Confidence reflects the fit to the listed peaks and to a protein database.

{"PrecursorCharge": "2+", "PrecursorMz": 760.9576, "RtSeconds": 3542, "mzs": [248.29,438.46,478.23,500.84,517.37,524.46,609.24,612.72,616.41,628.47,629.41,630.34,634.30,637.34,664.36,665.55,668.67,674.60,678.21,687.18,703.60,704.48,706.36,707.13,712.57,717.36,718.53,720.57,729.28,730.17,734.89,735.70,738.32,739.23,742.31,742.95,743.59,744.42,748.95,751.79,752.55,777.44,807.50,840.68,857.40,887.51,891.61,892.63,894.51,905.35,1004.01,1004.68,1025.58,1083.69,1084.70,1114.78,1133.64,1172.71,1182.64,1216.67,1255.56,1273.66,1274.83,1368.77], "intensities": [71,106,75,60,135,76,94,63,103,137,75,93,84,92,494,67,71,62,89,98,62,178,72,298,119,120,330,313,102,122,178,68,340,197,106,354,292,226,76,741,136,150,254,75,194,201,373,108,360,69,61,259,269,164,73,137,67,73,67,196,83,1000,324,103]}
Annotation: 438.46 y4 | 664.36 y6 | 777.44 y7 | 891.61 y8 | 1004.68 y9 | 1216.67 y11 | 1273.66 y12 | 637.34 y12++ | 704.48 y13++ | 248.29 b2 | 517.37 b5 | 630.34 b6 | 744.42 b7 | 857.40 b8 | 1083.69 b10 | 1182.64 b11 | 1368.77 b13 | 628.47 y12-H2O++ | 751.79 precursor-H2O++ | 665.55 y6 13C | 892.63 y8 13C | 1084.70 b10 13C | 1274.83 y12 13C
Putative IDs:
  LK(+6.02)GPDINLPEVSVK(+6.02) [high]
Mods: a heavy SILAC label on K2 and a heavy SILAC label on K14
Formula: C56[13C]12H117N17O21
Bond coverage: 10 of 13
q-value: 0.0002
From protein: AHNAK nucleoprotein (Ahnak, E9Q616)
Taxon: Mus musculus

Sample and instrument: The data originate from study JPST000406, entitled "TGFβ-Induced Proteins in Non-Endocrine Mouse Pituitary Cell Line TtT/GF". The sample comes from Mus musculus. Experimental condition: strain: TtT/GF; material: cultured cells; silac mix: vehicle (light) and SB431542 TGFβ receptor I inhibitor (heavy); fraction: fraction 10. Peptides were produced with trypsin as the protease. Analysis was carried out on LTQ Orbitrap. Fragments were measured at unit resolution, so match them within 0.5 m/z.